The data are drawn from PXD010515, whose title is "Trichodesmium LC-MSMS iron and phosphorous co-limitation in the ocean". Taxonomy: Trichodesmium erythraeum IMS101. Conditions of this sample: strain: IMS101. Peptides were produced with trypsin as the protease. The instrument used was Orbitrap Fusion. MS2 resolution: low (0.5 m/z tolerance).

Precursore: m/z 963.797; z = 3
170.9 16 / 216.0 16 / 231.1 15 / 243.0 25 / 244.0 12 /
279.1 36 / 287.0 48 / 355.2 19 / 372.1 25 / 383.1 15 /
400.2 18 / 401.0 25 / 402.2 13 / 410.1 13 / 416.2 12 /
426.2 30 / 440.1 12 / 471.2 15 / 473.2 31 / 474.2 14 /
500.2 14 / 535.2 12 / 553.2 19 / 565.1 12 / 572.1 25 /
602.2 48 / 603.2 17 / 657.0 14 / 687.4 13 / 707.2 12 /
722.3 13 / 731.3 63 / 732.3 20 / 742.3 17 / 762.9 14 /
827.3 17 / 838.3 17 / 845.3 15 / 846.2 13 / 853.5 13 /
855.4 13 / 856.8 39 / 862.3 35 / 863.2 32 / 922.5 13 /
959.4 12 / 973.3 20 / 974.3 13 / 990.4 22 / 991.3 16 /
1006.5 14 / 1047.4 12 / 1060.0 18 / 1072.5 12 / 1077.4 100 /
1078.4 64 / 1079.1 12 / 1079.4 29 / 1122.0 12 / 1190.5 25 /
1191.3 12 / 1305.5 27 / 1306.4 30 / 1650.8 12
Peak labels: 416.2 -> y3 +LQR, 473.2 -> y4 +G, 602.2 -> y5 +E, 731.3 -> y6 +E, 862.3 -> y7 +M, 990.4 -> y8 +Q, 1077.4 -> y9 +S, 1190.5 -> y10 +I, 1305.5 -> y11 +D, 170.9 -> b2 +AV, 401.0 -> b4 +TE, 500.2 -> b5 +V, 742.3 -> b7 +NQ, 855.4 -> b8 +I, 845.3 -> y7-NH3, 973.3 -> y8-NH3, 383.1 -> b4-H2O, 838.3 -> b8-NH3, 603.2 -> y5 isotope, 732.3 -> y6 isotope, 974.3 -> y8-NH3 isotope, 991.3 -> y8 isotope, 1078.4 -> y9 isotope, 1191.3 -> y10 isotope
Sequences that fit:
1) AVTEVNQIGLGMDQQDISQMEEGLQR - confident
Mods: none; Formula: C118H197N35O45S2; Calculated monoisotopic mass: 2888.3644 Da; Explained intensity: 47%; Bonds covered: 14 of 25; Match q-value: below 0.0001; From protein: YcaO domain-containing protein (Tery_2355, Q112J9); Residues: 631-656; Organism: Trichodesmium erythraeum; Precursor neutral mass: 2888.369 Da